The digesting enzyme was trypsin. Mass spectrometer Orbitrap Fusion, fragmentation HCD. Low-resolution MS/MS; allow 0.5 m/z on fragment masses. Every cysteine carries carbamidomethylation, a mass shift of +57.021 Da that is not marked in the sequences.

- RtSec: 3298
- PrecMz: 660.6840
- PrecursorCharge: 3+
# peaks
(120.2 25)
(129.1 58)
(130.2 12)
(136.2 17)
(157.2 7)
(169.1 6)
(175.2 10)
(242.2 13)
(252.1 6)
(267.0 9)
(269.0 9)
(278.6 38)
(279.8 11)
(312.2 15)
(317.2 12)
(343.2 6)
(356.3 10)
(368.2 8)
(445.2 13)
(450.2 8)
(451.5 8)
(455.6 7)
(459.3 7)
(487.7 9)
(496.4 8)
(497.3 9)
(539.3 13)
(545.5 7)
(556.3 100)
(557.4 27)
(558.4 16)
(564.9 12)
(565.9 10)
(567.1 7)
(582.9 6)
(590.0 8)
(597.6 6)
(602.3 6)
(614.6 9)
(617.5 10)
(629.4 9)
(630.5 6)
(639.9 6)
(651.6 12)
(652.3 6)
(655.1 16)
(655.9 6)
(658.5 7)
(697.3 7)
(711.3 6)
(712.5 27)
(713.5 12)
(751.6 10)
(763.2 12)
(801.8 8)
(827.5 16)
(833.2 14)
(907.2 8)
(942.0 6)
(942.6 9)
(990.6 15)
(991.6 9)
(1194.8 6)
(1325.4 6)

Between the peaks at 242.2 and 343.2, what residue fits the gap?
Between the peaks lies a gap of 101.0, matching threonine (T), for which the residue mass is 101.0.

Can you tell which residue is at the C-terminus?
Arginine, written R.

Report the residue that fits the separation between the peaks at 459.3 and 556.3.
Between the peaks lies a gap of 97.0, matching proline (P), for which the residue mass is 97.1.

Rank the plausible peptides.
1. IKTLTTQGFYDGVPFHR | secure, 99%

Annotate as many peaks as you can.
175.2 (y(1)), 312.2 (y(2)), 459.3 (y(3)), 556.3 (y(4)), 278.6 (y(4)^2), 712.5 (y(6)), 827.5 (y(7)), 763.2 (y(13)^2), 242.2 (b(2)), 343.2 (b(3)), 658.5 (b(6)), 157.2 (y(1)-18), 539.3 (y(4)-17 or b(5)-18), 990.6 (b(9) or y(8)), 120.2 (immonium F), 136.2 (immonium Y), 713.5 (y(6) M+1)

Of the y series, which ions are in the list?
y1, y2, y3, y4, y6, y7 and y13.

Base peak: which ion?
The peak at m/z 556.3 belongs to y(4), i.e. the last 4 residues (PFHR), charge 1+.

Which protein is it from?
Peptidyl-prolyl cis-trans isomerase (ppiB, A0A1S1P3R2), residues 33 to 49.